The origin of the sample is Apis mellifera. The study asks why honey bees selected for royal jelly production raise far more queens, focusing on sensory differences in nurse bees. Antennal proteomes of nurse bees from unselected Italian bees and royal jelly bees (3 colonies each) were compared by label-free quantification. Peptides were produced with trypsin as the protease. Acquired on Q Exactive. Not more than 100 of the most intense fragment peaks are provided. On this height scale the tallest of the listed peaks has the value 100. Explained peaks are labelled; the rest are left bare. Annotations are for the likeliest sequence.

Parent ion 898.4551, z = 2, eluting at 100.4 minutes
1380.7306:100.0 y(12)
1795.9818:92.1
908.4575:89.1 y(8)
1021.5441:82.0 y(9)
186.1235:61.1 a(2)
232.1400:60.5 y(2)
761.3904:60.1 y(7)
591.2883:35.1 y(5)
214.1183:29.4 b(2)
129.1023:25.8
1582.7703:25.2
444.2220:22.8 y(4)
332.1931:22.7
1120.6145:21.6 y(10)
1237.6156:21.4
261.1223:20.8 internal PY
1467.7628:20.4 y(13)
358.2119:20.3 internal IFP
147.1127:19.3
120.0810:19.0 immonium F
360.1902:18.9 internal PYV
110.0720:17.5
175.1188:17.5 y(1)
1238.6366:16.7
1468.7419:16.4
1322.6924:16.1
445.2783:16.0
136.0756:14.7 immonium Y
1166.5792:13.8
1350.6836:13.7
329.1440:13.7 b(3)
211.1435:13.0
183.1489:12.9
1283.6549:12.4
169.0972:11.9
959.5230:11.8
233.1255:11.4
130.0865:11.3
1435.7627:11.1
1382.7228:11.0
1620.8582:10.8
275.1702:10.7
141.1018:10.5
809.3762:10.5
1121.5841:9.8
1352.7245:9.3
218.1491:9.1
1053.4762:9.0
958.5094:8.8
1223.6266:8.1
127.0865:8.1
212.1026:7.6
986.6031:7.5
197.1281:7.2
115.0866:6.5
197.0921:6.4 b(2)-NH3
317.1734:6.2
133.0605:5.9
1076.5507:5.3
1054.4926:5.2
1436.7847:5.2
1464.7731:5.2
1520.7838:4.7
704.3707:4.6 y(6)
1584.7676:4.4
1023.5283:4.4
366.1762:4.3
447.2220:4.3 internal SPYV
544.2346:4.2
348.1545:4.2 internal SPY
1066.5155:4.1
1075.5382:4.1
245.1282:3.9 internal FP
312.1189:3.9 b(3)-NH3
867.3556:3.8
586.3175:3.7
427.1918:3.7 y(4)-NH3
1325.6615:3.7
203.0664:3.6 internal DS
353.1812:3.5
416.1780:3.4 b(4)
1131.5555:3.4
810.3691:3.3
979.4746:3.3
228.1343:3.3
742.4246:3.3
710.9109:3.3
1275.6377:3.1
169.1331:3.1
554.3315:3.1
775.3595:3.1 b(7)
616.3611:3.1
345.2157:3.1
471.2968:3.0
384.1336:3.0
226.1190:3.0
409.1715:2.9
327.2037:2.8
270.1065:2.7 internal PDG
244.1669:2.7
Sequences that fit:
1. NVDSPYVIFGIFPDGR	99%
Formula: C84H122N20O24; Calculated monoisotopic mass: 1794.8941 Da; Precursor error: +0.9 ppm; Bonds covered: 12 of 15; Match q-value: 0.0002; Protein match: Uncharacterized protein LOC725164 isoform X1 (LOC725164, A0A7M7GPA9); Location: 2382-2397; Species: Apis mellifera; Measured neutral mass: 1794.896 Da; Stretches of unproven order: N1-V2, P5-Y6, P13-D14